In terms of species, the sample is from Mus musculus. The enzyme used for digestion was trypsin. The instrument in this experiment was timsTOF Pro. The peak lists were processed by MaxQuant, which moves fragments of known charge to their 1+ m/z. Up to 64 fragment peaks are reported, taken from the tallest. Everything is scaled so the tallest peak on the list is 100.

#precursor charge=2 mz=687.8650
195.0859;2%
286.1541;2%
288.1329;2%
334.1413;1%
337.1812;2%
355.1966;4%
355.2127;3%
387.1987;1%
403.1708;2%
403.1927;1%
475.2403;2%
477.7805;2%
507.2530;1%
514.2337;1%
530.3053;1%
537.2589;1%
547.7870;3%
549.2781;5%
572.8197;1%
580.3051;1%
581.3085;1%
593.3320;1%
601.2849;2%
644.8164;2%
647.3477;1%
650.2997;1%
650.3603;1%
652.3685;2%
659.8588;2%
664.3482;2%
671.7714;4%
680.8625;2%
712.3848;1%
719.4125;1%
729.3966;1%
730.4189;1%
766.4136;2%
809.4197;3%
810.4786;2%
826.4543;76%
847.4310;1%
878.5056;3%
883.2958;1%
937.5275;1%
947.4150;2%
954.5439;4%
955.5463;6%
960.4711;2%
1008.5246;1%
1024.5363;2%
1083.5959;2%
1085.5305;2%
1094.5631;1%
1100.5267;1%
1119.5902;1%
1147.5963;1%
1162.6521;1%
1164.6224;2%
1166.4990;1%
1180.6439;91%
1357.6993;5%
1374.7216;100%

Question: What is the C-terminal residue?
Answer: Arginine (R)

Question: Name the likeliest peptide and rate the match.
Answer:
#1 GHPEKPQANLQR (very high)

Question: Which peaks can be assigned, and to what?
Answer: 195.09 -> b2; 286.15 -> y2-NH3; 355.20 -> int. PEK; 403.17 -> b4-H2O; 477.78 -> y8++; 530.31 -> y4; 549.28 -> b5; 580.31 -> int. PEKPQ; 650.36 -> y11-H2O++; 712.38 -> y6-NH3; 729.40 -> y6; 809.42 -> y7-NH3; 826.45 -> y7; 937.53 -> y8-NH3; 954.54 -> y8; 1083.60 -> y9; 1162.65 -> y10-H2O; 1180.64 -> y10; 1374.72 -> precursor

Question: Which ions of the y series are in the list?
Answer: y4, y6, y7, y8, y9 and y10.

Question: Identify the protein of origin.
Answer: Epididymis-specific alpha-mannosidase (Man2b2, O54782), residues 911 to 922.